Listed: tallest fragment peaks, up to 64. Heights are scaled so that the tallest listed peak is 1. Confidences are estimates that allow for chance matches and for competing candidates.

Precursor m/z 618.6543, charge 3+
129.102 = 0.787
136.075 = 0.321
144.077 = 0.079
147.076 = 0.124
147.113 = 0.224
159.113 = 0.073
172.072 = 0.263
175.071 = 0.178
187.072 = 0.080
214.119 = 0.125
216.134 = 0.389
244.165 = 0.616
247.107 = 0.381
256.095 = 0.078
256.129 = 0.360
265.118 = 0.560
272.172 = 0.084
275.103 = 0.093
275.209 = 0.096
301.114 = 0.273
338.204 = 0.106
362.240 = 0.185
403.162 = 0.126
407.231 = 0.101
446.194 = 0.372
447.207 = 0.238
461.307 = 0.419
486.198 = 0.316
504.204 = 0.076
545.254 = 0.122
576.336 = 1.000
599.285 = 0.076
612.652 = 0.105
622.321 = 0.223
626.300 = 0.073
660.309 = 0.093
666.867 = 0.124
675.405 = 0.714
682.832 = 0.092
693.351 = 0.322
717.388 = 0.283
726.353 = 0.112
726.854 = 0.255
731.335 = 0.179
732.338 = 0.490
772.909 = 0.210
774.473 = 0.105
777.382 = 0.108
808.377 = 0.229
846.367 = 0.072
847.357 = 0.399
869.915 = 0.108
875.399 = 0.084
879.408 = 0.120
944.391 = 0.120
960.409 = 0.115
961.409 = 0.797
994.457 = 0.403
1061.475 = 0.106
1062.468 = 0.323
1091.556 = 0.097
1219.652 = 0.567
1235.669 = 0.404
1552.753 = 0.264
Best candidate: EYQTIKDSDVVDVSKK 0.99
Theoretical neutral mass: 1852.9418 Da | Precursor error: -0.4 ppm | Protein: Multidrug resistance protein 1 (PF3D7_0523000, Q7K6A5) | Location: 523-538 | Protein's organism: Plasmodium falciparum | Neutral mass: 1852.941 Da
Ion assignments: y(1)-H2O = 129.102 | imm(Y) = 136.075 | y(1) = 147.113 | a(2) = 265.118 | b(2)-H2O = 275.103 | y(2) = 275.209 | y(6)++ = 338.204 | y(3) = 362.240 | b(3)-H2O = 403.162 | y(4) = 461.307 | b(4)-H2O = 504.204 | y(5) = 576.336 | precursor-H2O+++ = 612.652 | y(12)++ = 666.867 | y(6) = 675.405 | y(13)++ = 717.388 | y(14)-NH3++ = 772.909 | y(7) = 774.473 | b(9)-H2O = 1062.468 | y(10) = 1091.556 | y(11) = 1219.652

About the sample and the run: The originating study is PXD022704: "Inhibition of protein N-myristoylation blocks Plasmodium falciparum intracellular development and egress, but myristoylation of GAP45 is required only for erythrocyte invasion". The sample under study is from Plasmodium falciparum 3D7. Recorded for this sample: strain: 3D7; material: schizont-stage parasites (saponin-lysed infected erythrocytes); treatment: vehicle (DMSO); time: 11 hours labelling, 34 to 45 hours post-invasion; medium: RPMI 1640 with Albumax II; extract: YnMyr-labelled proteins, neutravidin enriched. Cleavage enzyme: trypsin. The mass spectrometer was Q Exactive.